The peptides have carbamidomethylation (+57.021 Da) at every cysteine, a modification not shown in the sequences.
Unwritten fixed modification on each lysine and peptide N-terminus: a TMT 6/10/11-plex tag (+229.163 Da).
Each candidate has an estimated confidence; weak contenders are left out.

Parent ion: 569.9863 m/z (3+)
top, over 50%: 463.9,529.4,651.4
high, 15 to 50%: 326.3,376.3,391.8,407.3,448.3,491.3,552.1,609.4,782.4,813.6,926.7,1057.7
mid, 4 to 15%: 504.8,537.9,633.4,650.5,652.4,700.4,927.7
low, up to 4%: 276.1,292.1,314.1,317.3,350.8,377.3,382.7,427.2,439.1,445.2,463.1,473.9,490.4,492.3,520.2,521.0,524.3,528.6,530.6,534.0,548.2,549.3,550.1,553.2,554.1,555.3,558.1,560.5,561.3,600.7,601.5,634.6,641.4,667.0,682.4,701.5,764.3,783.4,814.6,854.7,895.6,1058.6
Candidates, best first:
- ELEVLLMCN[Deamidated]K (0.99)
Modified residues: deamidation on N9 | Elemental formula: C69[13C]8H132N14[15N]2O22S2 | Monoisotopic mass: 1706.9353 Da | Precursor mass error: +1.1 ppm | Matched intensity: 86% | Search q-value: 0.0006 | From protein: Large ribosomal subunit protein eL32 (RPL32, P62910) | Species: Homo sapiens
What each peak is:
463.9 → b6++
651.4 → y3
529.4 → b7++
926.7 → b6
491.3 → y2
391.8 → y4++
813.6 → b5
782.4 → y4
326.3 → y3++
407.3 → b5++
448.3 → y5++
376.3 → y1
1057.7 → b7
609.4 → b8++
700.4 → b4
652.4 → y3 isotope
504.8 → y6++
927.7 → b6 isotope
633.4 → y3-H2O
814.6 → b5 isotope
783.4 → y4 isotope
1058.6 → b7 isotope
895.6 → y5
601.5 → b3
492.3 → y2 isotope
377.3 → y1 isotope
701.5 → b4 isotope

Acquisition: Material from Homo sapiens was analysed. Sample details: run type: fraction series; strain: Jurkat; material: cells; health: T-cell acute lymphoblastic leukemia cell line; time: 4 hours; tmt channels: vehicle (DMSO) x3, ALV1 1 µM, ALV2 1 µM; fraction: 19. Enzyme: trypsin. Instrument used: Orbitrap Fusion Lumos. Fragmentation used: CID. Fragment tolerance: 0.5 m/z.